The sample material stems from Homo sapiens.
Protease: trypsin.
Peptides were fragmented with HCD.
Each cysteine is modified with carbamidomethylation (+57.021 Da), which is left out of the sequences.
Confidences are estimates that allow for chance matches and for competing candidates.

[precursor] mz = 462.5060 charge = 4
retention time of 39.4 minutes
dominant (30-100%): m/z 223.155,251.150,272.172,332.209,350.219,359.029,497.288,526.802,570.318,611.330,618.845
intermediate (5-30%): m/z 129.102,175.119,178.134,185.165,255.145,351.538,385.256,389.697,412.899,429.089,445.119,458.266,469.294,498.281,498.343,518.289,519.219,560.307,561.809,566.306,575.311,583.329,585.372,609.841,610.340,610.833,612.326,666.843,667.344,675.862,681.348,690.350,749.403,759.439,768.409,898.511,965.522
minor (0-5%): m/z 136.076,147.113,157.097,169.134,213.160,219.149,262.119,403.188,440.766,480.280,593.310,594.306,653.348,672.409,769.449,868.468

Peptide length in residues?
16 residues.

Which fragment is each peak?
y1 (175.119), y2 (272.172), y3 (385.256), y4 (498.343), y5 (585.372), y6 (672.409), y7 (759.439), y9(2+) (526.802), y9(3+) (351.538), y10(2+) (570.318), y11(2+) (618.845), y11(3+) (412.899), y12(2+) (675.862), y13(2+) (749.403), b2 (251.150), b3 (350.219), b4 (497.288), b5 (611.330), y2-NH3 (255.145), y8-NH3 (898.511), y9-NH3(2+) (518.289), y10-NH3(2+) (561.809), y11-H2O(2+) (609.841), b3-H2O (332.209), b5-NH3 (594.306), b7-NH3(2+) (389.697), a2 (223.155), a4 (469.294), int(LV-CO) (185.165), int(LV) (213.160), int(FN) (262.119), y11-H2O(2+) iso1 (610.340)

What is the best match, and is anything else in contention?
HLVFNPSHRSSSILPR [99%]

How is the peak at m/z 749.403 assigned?
Identity of m/z 749.403: y13(2+) - the last 13 residues (FNPSHRSSSILPR), charge 2+.

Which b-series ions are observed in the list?
b2, b3, b4 and b5.

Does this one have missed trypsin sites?
The number of missed sites is 1: after R9.